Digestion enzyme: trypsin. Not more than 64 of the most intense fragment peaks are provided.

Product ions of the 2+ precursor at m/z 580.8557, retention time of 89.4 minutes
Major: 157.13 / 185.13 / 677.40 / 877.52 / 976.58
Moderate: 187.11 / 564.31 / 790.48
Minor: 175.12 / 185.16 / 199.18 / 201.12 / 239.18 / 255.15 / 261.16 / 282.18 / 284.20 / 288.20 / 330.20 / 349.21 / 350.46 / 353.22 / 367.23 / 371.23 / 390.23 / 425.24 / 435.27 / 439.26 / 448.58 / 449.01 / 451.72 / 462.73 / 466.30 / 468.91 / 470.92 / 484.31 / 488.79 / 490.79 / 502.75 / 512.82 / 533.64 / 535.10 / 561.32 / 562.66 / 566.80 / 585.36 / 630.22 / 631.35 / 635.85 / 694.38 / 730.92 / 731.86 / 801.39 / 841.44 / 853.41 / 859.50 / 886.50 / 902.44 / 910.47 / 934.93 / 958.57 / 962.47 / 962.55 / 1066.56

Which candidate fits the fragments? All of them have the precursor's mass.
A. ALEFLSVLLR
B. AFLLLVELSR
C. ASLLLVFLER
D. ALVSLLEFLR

D: ALVSLLEFLR.

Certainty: very high
Matched peaks:
ion	m/z
y7	877.52
b2	185.13
y8	976.58
a2	157.13
y5	677.40
y4	564.31
y6	790.48
internal VS	187.11
y7-18	859.50
y3	435.27
b5-18	466.30
b3	284.20
b4-18	353.22
internal SL	201.12
y8^2+	488.79
b4	371.23
y8-18	958.57
y1	175.12
y5-18^2+	330.20
y7^2+	439.26
y2	288.20
internal FL	261.16
b5	484.31